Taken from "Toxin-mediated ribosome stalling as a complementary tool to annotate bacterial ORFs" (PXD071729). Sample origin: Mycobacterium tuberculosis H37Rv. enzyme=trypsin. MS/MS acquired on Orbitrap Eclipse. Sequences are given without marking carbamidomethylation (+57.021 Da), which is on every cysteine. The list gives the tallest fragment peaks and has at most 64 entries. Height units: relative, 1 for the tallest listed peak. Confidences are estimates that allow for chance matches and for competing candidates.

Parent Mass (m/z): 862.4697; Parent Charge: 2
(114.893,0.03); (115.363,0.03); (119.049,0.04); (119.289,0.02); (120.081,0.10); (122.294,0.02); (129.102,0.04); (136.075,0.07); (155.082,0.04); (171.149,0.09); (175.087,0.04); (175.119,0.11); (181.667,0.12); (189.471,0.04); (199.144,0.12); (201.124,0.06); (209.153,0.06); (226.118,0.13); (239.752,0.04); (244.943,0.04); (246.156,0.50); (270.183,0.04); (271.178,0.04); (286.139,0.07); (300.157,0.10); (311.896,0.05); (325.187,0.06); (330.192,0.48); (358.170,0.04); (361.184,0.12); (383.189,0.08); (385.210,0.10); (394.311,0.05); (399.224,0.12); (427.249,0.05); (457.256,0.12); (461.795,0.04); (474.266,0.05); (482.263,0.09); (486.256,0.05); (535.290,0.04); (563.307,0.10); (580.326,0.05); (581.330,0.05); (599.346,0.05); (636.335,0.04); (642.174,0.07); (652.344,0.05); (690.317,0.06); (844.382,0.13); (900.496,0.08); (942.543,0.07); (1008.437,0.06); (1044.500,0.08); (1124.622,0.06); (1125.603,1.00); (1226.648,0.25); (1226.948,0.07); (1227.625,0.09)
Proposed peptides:
  VVADLTPQNQALLN[Deamidated]AR [0.99]
Modifications: deamidation on N14
Molecular formula: C74H126N22O25
Precursor error: -0.9 ppm
Intensity explained: 53%
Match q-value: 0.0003
Source protein: Malate synthase G (glcB, P9WK17)
Location: 42-57
Taxon: Mycobacterium tuberculosis
Measured neutral mass: 1722.925 Da
Residues the ladder does not order: P7-Q8, N9-L12
Peak identities:
1125.603 y10
246.156 y2
1226.648 y11
226.118 int PQ
361.184 y3
399.224 int VADL
199.144 b2
175.119 y1
563.307 y10^2
385.210 b4
300.157 int ADL
171.149 a2
900.496 y8
286.139 int VAD
581.330 b6-H2O
599.346 b6
652.344 int PQNQAL
474.266 y4
270.183 b3